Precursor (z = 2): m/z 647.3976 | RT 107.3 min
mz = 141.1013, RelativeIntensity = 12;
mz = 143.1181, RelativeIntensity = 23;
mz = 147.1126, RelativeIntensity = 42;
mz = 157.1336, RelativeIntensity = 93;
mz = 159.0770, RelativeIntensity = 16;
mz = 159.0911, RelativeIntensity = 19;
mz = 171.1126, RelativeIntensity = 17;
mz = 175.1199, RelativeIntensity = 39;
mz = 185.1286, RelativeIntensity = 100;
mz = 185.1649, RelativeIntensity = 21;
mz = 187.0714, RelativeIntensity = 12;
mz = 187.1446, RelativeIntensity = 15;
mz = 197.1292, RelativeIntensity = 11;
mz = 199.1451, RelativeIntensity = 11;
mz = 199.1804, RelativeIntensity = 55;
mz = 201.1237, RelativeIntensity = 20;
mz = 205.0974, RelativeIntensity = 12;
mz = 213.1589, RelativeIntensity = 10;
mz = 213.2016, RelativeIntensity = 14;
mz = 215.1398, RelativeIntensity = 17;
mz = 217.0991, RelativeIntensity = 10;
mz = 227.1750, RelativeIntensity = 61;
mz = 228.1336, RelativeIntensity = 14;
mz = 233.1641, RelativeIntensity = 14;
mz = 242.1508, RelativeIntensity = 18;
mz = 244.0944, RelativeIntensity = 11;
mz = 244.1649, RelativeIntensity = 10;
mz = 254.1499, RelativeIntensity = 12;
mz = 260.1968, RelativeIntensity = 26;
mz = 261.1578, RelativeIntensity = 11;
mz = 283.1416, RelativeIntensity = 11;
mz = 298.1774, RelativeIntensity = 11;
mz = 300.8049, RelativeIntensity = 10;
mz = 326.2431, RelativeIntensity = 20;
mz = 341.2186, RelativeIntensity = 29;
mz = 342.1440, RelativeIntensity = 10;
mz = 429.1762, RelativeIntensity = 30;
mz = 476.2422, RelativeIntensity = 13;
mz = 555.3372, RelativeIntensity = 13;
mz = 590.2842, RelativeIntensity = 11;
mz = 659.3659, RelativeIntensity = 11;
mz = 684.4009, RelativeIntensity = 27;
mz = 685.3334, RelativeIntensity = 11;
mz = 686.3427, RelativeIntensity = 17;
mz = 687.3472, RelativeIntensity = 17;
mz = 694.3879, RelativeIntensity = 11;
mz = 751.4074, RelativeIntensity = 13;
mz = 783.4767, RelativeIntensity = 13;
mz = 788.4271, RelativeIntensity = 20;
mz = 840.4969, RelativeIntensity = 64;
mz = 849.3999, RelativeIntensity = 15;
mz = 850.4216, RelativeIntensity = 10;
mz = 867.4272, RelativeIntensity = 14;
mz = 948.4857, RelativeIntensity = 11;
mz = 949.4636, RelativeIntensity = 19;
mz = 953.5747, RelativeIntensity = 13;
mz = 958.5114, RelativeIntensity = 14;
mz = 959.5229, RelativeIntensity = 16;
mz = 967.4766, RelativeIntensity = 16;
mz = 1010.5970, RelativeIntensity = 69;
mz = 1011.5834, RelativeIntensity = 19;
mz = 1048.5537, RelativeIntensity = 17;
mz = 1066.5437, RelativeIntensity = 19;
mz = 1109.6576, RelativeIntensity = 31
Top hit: ALVGLGVSHSILK
Chance of being right: 0.99
Modified residues: none | Molecular formula: C59H104N16O16 | Monoisotopic mass: 1292.7816 Da | Error: -0.8 ppm | Share of listed intensity explained: 38% | Cleavages seen: 8 of 12 | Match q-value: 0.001 | Source protein: Cytochrome b-c1 complex subunit 2, mitochondrial (Uqcrc2, P32551) | Neutral mass: 1292.781 Da | Peptide ends: one end was not made by the enzyme
Ions assigned: b2 (185.13), a2 (157.13), y10 (1010.60), y8 (840.50), y1 (147.11), y11 (1109.66), b4 (341.22), y6 (684.40), y2 (260.20), internal GLG (228.13), y7 (783.48), y11++ (555.34), y9 (953.57)

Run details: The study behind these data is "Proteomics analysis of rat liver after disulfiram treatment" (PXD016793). The sample material stems from Rattus norvegicus. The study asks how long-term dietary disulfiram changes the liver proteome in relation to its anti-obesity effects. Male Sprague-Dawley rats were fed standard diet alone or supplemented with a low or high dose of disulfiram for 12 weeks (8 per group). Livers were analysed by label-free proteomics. The sample: strain: Sprague-Dawley; material: liver; treatment: disulfiram; dose: 100 mg/kg body weight; medium: standard diet; time: 12 weeks. The protease here was trypsin. The measurements used Q Exactive as the mass spectrometer and HCD for fragmentation.